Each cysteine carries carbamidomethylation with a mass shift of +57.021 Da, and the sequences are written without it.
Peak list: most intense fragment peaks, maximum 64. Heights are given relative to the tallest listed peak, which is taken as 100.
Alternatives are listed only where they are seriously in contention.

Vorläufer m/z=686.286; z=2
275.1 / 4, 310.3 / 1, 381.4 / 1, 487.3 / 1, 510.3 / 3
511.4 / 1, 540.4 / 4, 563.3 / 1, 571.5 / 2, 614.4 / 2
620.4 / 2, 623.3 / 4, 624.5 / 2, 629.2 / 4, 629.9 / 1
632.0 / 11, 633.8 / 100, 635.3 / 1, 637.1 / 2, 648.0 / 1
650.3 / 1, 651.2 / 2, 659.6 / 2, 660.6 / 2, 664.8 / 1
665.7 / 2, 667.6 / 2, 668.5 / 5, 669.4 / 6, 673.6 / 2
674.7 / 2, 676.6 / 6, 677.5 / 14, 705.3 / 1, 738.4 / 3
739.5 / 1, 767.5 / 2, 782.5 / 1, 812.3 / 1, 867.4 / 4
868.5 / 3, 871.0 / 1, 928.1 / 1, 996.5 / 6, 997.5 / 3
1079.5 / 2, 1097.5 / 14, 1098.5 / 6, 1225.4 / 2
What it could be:
1. NCTEEDIEAYK, probable
Modified residues: only the fixed ones
Chemical formula: C56H86N14O24S
Calculated mass: 1370.5660 Da
Matched intensity: 30%
Bond coverage: 7 of 10
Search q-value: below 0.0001
Observed mass: 1370.557 Da
Explained peaks:
275.1 / 4 <b2>, 310.3 / 1 <unknown>, 381.4 / 1 <unknown>, 487.3 / 1 <unknown>, 510.3 / 3 <y4>
511.4 / 1 <y4 M+1>, 540.4 / 4 <y9-18(2+)>, 563.3 / 1 <unknown>, 571.5 / 2 <unknown>, 614.4 / 2 <unknown>
620.4 / 2 <unknown>, 623.3 / 4 <y5>, 624.5 / 2 <y5 M+1>, 629.2 / 4 <y10(2+)>, 629.9 / 1 <unknown>
632.0 / 11 <unknown>, 633.8 / 100 <unknown>, 635.3 / 1 <unknown>, 637.1 / 2 <unknown>, 648.0 / 1 <unknown>
650.3 / 1 <unknown>, 651.2 / 2 <unknown>, 659.6 / 2 <unknown>, 660.6 / 2 <unknown>, 664.8 / 1 <unknown>
665.7 / 2 <unknown>, 667.6 / 2 <unknown>, 668.5 / 5 <unknown>, 669.4 / 6 <unknown>, 673.6 / 2 <unknown>
674.7 / 2 <unknown>, 676.6 / 6 <unknown>, 677.5 / 14 <prec-18(2+)>, 705.3 / 1 <unknown>, 738.4 / 3 <y6>
739.5 / 1 <y6 M+1>, 767.5 / 2 <unknown>, 782.5 / 1 <unknown>, 812.3 / 1 <unknown>, 867.4 / 4 <y7>
868.5 / 3 <unknown>, 871.0 / 1 <unknown>, 928.1 / 1 <unknown>, 996.5 / 6 <y8>, 997.5 / 3 <y8 M+1>
1079.5 / 2 <unknown>, 1097.5 / 14 <y9>, 1098.5 / 6 <y9 M+1>, 1225.4 / 2 <unknown>

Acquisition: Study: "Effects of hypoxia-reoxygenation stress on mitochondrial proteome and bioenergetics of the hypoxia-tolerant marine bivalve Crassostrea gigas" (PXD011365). Sample from Magallana gigas. Experimental condition: material: gill mitochondria; extract: phosphoprotein-enriched mitochondrial proteins. The enzyme used for digestion was trypsin. Expect fragment mass errors of up to 0.5 m/z.